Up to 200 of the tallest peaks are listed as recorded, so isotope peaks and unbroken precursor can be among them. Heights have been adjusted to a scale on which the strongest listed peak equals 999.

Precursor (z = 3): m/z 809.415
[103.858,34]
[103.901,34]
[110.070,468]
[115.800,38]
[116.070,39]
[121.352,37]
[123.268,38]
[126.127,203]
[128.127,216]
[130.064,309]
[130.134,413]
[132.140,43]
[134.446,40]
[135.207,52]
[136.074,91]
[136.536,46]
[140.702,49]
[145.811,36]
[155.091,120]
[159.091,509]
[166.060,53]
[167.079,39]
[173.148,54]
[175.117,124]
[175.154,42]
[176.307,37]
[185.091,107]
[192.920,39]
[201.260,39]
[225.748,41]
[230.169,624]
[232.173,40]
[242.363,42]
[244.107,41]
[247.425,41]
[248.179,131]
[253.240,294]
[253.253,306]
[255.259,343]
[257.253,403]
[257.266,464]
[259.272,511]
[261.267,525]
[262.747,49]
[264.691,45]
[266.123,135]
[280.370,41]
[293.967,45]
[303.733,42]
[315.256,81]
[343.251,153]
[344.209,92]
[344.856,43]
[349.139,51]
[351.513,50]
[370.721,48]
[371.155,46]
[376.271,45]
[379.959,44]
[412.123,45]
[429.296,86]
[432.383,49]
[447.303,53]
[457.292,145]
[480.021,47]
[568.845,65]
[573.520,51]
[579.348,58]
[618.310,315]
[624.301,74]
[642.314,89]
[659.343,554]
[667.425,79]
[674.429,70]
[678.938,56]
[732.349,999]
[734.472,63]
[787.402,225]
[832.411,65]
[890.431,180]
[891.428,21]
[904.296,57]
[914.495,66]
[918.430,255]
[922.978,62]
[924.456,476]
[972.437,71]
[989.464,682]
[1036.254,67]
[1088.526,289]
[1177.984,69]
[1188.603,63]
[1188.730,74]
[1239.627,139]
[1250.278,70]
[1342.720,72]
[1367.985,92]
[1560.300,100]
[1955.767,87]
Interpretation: [TMT6plex]-IC[Carbamidomethyl]DNWAVVTTIHQPSNSVR, probability 99%
Modifications: a TMT 6/10/11-plex tag on the N-terminus and carbamidomethylation on C2 | Formula: C102[13C]4H169N30[15N]O32S | Intensity explained: 51% | Cleavages seen: 11 of 18 | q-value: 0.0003 | Residues the ladder does not order: C2-D3, T9-I11, P14-V18
Fragment annotation: [(110.070, "H immonium"), (126.127, "reporter ion"), (128.127, "reporter ion"), (130.134, "reporter ion"), (159.091, "W immonium"), (167.079, "int PS-H2O"), (175.117, "y1"), (185.091, "int PS"), (230.169, "cleaved tag"), (266.123, "int HQ"), (315.256, "a1"), (343.251, "b1"), (618.310, "b3"), (642.314, "y6-NH3"), (659.343, "y6"), (732.349, "b4"), (787.402, "y7"), (890.431, "a5"), (891.428, "a5 13C"), (918.430, "b5"), (924.456, "y8"), (972.437, "b6-NH3"), (989.464, "b6"), (1088.526, "b7"), (1239.627, "y11")]

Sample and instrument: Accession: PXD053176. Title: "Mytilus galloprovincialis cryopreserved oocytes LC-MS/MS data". organism=Mytilus galloprovincialis. Digested with trypsin. The instrument was LTQ Orbitrap Elite.